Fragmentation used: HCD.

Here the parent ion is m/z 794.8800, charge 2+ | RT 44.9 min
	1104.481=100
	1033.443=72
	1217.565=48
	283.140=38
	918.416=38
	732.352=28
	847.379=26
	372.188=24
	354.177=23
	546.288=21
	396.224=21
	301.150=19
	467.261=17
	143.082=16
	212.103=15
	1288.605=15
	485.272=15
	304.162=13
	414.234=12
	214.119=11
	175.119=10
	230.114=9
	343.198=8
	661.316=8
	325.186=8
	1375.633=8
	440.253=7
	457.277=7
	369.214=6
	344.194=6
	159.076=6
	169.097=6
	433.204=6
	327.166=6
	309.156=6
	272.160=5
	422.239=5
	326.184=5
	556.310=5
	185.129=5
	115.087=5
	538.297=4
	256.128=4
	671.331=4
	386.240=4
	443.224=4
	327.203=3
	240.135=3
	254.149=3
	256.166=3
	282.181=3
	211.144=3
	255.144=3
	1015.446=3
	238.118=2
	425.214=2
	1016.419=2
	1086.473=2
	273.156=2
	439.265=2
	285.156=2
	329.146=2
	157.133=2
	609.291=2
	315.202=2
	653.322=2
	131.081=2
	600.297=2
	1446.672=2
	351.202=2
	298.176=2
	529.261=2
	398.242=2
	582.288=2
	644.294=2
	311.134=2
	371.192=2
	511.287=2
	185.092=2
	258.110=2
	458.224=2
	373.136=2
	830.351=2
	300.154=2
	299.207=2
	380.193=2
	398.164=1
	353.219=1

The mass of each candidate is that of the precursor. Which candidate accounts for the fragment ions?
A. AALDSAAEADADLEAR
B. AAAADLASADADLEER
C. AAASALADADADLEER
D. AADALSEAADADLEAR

C (AAASALADADADLEER). b and y ions matched: 8 for A, 14 for B, 22 for C and 6 for D.

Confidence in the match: 0.99
Peak identities:
mz,ion
175.119,y1
304.162,y2
433.204,y3
546.288,y4
661.316,y5
732.352,y6
847.379,y7
918.416,y8
1033.443,y9
1104.481,y10
1217.565,y11
609.291,y11++
1288.605,y12
1375.633,y13
1446.672,y14
143.082,b2
214.119,b3
301.150,b4
372.188,b5
485.272,b6
556.310,b7
671.331,b8
529.261,y4-NH3
644.294,y5-NH3
830.351,y7-NH3
1016.419,y9-NH3
1086.473,y10-H2O
283.140,b4-H2O
354.177,b5-H2O
467.261,b6-H2O
538.297,b7-H2O
653.322,b8-H2O
115.087,a2
273.156,a4
344.194,a5
457.277,a6
131.081,AS-CO internal
157.133,AL-CO internal
159.076,AS internal
185.129,AL internal
212.103,AAS-H2O internal
230.114,AAS internal
254.149,SAL-H2O internal
256.166,ALA internal
258.110,ADA internal
272.160,SAL internal
300.154,LAD internal
343.198,ASAL internal
371.192,ALAD internal
373.136,ADAD internal